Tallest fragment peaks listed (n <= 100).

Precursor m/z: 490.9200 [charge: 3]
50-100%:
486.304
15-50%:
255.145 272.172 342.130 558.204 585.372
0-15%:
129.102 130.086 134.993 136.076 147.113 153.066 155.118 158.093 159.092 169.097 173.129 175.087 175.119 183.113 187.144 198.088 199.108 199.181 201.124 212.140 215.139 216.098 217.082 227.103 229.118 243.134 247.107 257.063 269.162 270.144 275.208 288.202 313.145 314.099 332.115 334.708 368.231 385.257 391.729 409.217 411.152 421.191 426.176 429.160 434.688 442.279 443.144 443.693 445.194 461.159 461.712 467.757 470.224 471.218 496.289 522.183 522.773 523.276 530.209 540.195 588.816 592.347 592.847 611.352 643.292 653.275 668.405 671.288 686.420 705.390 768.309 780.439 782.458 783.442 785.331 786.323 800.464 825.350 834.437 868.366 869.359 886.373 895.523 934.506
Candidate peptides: {"PEDSELNTVTLPR": 0.99}
Mods: none
Elemental formula: C62H103N17O24
Monoisotopic mass: 1469.7362 Da
Precursor error: +1.3 ppm
Intensity explained: 75%
Backbone bonds with an ion: 11 of 12
Protein: Sentrin-specific protease 6 (SENP6, Q9GZR1)
Protein positions: 389-401
Measured neutral mass: 1469.738 Da
Order taken from the database: P1-E2
Peak assignments: 486.304 is y4, 585.372 is y5, 558.204 is b5, 255.145 is y2-NH3, 272.172 is y2, 342.130 is b3, 671.288 is b6, 385.257 is y3, 686.420 is y6, 175.119 is y1, 782.458 is y7-H2O, 227.103 is b2, 868.366 is b8-H2O, 201.124 is int. TV, 785.331 is b7, 540.195 is b5-H2O, 173.129 is int. TV-CO, 199.108 is a2, 643.292 is a6, 783.442 is y7-NH3, 429.160 is b4, 198.088 is int. NT-H2O, 869.359 is b8-NH3, 653.275 is b6-H2O, 411.152 is b4-H2O, 530.209 is a5, 243.134 is int. EL, 800.464 is y7, 215.139 is int. TL, 187.144 is int. TL-CO, 183.113 is int. TV-H2O, 768.309 is b7-NH3, 886.373 is b8, 391.729 is y7-H2O++, 445.194 is int. DSEL, 216.098 is int. NT, 334.708 is y6-H2O++, 368.231 is y3-NH3, 158.093 is y1-NH3, 668.405 is y6-H2O, 217.082 is int. SE

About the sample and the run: Biological source: Homo sapiens. Precursor fragmentation: HCD.